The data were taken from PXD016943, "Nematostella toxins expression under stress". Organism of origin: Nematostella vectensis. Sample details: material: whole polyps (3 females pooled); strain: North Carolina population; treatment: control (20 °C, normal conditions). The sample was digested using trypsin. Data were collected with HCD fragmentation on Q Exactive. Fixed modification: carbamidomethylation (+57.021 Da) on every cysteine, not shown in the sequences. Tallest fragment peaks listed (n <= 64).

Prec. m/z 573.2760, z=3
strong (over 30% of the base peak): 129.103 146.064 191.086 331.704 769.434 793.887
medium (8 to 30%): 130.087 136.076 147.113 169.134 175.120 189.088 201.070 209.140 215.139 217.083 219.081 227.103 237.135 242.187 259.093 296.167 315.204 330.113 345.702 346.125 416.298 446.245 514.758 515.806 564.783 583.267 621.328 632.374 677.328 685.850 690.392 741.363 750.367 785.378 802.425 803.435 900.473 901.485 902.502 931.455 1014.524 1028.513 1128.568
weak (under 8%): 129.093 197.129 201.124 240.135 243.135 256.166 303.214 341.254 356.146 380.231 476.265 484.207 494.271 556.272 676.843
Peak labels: 147.11 is y1, 303.21 is y2, 416.30 is y3, 632.37 is y5, 769.43 is y6, 900.47 is y7, 1014.52 is y8, 1128.57 is y9, 564.78 is y9(2+), 621.33 is y10(2+), 685.85 is y11(2+), 750.37 is y12(2+), 793.89 is y13(2+), 219.08 is b2, 129.10 is y1-H2O, 130.09 is y1-NH3, 556.27 is y9-NH3(2+), 676.84 is y11-H2O(2+), 677.33 is y11-NH3(2+), 741.36 is y12-H2O(2+), 785.38 is y13-NH3(2+), 201.07 is b2-H2O, 330.11 is b3-H2O, 191.09 is a2, 346.13 is SEE internal
Assignment: MSEEINNMHSELRK - 0.99
Elemental formula: C69H116N22O25S2; Explained intensity: 51%; Bond coverage: 12 of 13; Protein: Uncharacterized protein (NEMVEDRAFT_v1g70038, A7S7J2); Protein's organism: Nematostella vectensis